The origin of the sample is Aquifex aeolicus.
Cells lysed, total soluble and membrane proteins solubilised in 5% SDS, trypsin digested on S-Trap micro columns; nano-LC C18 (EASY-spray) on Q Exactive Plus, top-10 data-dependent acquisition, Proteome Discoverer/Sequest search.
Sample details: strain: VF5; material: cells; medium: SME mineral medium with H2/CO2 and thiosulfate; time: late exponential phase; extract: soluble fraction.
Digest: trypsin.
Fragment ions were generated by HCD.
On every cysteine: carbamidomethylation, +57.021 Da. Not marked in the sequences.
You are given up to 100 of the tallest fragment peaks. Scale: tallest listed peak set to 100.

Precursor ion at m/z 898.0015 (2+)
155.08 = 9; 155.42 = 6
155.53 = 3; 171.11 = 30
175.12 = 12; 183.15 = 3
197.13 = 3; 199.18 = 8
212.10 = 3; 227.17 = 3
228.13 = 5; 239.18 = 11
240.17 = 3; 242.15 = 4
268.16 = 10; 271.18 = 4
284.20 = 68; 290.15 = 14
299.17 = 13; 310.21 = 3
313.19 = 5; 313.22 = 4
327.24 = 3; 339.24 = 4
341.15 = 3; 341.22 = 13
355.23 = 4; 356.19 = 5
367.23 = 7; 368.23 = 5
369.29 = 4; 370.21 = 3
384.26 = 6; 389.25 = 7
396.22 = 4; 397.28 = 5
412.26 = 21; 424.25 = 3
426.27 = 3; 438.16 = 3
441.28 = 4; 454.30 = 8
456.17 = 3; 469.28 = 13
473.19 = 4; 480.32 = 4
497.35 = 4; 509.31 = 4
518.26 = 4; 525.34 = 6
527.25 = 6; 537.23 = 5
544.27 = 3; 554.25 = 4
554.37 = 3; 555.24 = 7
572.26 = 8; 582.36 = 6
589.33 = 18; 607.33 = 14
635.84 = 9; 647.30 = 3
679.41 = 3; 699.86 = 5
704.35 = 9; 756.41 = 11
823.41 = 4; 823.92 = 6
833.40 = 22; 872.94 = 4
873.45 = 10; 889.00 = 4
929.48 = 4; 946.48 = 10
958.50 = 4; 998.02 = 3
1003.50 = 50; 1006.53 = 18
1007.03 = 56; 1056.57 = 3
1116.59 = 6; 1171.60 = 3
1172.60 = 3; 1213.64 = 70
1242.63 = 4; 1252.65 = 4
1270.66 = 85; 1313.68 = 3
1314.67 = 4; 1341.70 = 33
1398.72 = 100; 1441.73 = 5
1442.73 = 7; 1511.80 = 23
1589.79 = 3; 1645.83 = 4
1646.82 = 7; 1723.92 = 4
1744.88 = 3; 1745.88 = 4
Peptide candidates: {"AVIIGAGPIGIEDAETLR": 0.99}
Molecular formula: C79H135N21O26
Mass error: -0.1 ppm
Explained intensity: 64%
Bonds covered: 14 of 17
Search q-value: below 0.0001
Protein match: NADH oxidase (nox, O67007)
Observed mass: 1793.988 Da
Order not shown by the fragments: A1-V2, A14-E15, T16-L17
Interpreted peaks: 175.12 is y1 | 389.25 is y3 | 589.33 is y5 | 704.35 is y6 | 833.40 is y7 | 946.48 is y8 | 1003.50 is y9 | 1116.59 is y10 | 1213.64 is y11 | 607.33 is y11(2+) | 1270.66 is y12 | 635.84 is y12(2+) | 1341.70 is y13 | 1398.72 is y14 | 699.86 is y14(2+) | 1511.80 is y15 | 756.41 is y15(2+) | 171.11 is b2 | 284.20 is b3 | 397.28 is b4 | 454.30 is b5 | 525.34 is b6 | 582.36 is b7 | 679.41 is b8 | 271.18 is y2-NH3 | 1252.65 is y12-H2O | 369.29 is a4 | 497.35 is a6 | 554.37 is a7 | 889.00 is p-H2O(2+) | 155.08 is internal GP | 199.18 is internal II-CO | 227.17 is internal II | 242.15 is internal IGA | 268.16 is internal GPI | 299.17 is internal IGAG | 355.23 is internal IIGA